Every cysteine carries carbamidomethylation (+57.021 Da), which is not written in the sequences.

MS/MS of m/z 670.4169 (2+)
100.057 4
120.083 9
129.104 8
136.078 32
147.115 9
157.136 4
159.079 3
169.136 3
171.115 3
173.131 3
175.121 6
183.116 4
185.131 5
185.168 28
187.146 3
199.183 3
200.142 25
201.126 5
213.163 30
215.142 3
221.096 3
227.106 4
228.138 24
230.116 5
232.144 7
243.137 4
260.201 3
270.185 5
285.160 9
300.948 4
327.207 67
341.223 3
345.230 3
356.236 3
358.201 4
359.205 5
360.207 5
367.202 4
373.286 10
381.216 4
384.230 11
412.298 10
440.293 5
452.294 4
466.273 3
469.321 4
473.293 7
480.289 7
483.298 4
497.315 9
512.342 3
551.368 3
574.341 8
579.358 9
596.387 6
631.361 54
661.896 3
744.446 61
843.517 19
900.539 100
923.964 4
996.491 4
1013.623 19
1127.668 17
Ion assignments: 157.14 AI-CO internal | 159.08 GT internal | 171.12 IG internal | 175.12 y1 | 185.13 AI internal | 185.17 a2 | 200.14 LN-CO internal | 213.16 b2 | 228.14 LN internal | 230.12 TGA internal | 232.14 y2 | 270.19 IGV internal | 285.16 NIG internal | 327.21 b3 | 341.22 LNI internal | 345.23 y3 | 384.23 NIGV internal | 412.30 a4 | 440.29 b4 | 469.32 a5 | 473.29 y5 | 480.29 b5-NH3 | 497.32 b5 | 574.34 y6 | 579.36 b6-NH3 | 596.39 b6 | 631.36 y7 | 744.45 y8 | 843.52 y9 | 900.54 y10 | 1013.62 y11 | 1127.67 y12
Putative IDs:
* VLNIGVIGTGAIGR [0.99]
Modifications: none
Molecular formula: C59H106N18O17
Theoretical neutral mass: 1338.7983 Da
Precursor mass error: +15.6 ppm
Intensity explained: 78%
Backbone bonds with an ion: 11 of 13
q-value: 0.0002
Protein match: Inositol 2-dehydrogenase/D-chiro-inositol 3-dehydrogenase (iolG, A0A2X0QQ73)
Neutral mass: 1338.819 Da
Order taken from the database: V1-L2, G10-A11

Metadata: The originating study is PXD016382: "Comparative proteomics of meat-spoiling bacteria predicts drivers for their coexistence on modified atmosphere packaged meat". Sample conditions: material: bacterial cells; medium: meat simulation medium; time: exponential growth phase. The peptides result from digestion with trypsin. Mass spectrometer Q Exactive HF-X, fragmentation HCD.